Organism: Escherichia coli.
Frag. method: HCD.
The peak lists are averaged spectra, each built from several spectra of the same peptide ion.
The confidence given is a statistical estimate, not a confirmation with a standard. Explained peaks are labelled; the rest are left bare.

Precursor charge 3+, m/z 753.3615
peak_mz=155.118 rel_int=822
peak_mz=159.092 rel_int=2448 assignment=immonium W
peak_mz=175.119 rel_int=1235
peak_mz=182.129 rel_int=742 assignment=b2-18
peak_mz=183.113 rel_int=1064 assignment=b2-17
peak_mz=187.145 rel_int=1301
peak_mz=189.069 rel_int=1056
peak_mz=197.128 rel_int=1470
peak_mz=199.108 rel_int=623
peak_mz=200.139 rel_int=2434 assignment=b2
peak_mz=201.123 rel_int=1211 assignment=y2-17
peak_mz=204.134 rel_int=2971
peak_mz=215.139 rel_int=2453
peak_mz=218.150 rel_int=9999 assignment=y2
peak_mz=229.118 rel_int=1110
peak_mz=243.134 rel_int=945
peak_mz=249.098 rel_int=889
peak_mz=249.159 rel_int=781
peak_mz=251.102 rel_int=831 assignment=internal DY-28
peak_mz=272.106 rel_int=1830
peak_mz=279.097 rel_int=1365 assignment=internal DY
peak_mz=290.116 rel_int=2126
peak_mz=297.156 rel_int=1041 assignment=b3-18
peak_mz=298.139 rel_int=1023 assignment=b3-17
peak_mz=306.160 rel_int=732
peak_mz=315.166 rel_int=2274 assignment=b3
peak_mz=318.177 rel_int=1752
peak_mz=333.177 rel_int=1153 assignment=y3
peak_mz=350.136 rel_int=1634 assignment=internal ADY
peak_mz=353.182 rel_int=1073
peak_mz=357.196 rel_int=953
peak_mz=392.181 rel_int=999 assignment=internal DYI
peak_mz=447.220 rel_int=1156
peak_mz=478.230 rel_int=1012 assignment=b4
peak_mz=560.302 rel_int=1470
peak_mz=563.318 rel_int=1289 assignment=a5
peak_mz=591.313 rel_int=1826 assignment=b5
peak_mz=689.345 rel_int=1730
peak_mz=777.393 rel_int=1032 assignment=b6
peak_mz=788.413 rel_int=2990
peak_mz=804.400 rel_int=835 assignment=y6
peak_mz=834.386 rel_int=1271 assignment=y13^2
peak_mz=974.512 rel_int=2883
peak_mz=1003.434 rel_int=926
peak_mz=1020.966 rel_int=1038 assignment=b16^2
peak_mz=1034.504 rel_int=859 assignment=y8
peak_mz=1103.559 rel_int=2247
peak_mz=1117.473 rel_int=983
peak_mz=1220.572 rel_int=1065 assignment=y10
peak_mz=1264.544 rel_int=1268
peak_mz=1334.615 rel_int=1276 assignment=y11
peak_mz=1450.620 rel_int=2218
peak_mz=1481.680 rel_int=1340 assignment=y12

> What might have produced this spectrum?
KADYIWFNGEMVRWEDAK (almost certain, 99%)